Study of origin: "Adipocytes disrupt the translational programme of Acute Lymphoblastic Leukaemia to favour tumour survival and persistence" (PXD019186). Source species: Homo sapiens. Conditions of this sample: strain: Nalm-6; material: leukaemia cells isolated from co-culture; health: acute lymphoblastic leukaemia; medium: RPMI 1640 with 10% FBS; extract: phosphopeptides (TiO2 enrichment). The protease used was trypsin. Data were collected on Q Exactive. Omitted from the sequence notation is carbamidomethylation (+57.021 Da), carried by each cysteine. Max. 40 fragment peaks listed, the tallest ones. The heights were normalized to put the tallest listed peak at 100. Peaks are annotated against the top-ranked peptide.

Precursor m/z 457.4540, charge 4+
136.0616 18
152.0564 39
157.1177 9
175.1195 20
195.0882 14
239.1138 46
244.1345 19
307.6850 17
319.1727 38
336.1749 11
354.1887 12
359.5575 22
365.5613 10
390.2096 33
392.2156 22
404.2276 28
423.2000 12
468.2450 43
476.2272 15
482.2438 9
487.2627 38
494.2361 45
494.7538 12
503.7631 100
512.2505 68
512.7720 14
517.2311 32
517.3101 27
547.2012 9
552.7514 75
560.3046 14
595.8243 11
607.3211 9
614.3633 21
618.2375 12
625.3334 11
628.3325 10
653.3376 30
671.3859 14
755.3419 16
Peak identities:
mz,ion
175.1195,y1
319.1727,y3
390.2096,y4
487.2627,y5
244.1345,y5++
239.1138,b2
512.2505,b5
625.3334,b6
653.3376,y7-H3PO4
517.2311,y10-H3PO4++
552.7514,y11-H3PO4++
423.2000,b4-H2O
494.2361,b5-H2O
607.3211,b6-H2O
Best match: THTTALAGRS[+79.9663]PS[+79.9663]PASGR
Probability correct: 99%
Modifications: phosphorylation on S10 and phosphorylation on S12; Elemental formula: C68H117N25O30P2; Theoretical neutral mass: 1825.7873 Da; Precursor mass error: -0.2 ppm; Bond coverage: 7 of 16; Protein match: Serine/arginine repetitive matrix protein 2 (SRRM2, Q9UQ35); Position in protein: 286-302; Neutral mass: 1825.787 Da; Order taken from the database: T1-H2, T3-A5, A7-S12, S15-G16